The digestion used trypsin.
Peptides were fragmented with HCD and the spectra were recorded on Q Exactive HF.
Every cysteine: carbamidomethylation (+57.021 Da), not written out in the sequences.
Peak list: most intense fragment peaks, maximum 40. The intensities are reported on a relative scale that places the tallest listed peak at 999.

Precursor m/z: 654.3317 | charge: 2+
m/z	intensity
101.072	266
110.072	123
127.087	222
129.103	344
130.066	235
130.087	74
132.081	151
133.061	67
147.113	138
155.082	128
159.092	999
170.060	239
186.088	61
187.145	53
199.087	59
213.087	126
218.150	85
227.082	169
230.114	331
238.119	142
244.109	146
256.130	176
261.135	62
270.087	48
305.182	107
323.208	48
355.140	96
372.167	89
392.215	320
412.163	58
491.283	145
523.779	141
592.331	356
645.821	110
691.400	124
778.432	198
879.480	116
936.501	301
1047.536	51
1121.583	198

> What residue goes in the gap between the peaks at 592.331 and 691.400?
Observed difference: 99.069. Matching residue: valine (V). Residue mass: 99.068.

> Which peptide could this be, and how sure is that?
1) WGQGTSVTVSSAK, 99%

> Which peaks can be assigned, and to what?
immonium Q at 101.072 | y1-H2O at 129.103 | y1-NH3 at 130.087 | y1 at 147.113 | immonium W at 159.092 | internal GQ at 186.088 | y2 at 218.150 | b2 at 244.109 | y3 at 305.182 | b3-NH3 at 355.140 | b3 at 372.167 | y4 at 392.215 | b4-NH3 at 412.163 | y5 at 491.283 | y11-H2O++ at 523.779 | y6 at 592.331 | precursor-NH3++ at 645.821 | y7 at 691.400 | y8 at 778.432 | y9 at 879.480 | y10 at 936.501 | y11-NH3 at 1047.536 | y12 at 1121.583

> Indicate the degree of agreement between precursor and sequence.
The error is -2.2 ppm relative to the theoretical m/z of 654.3331.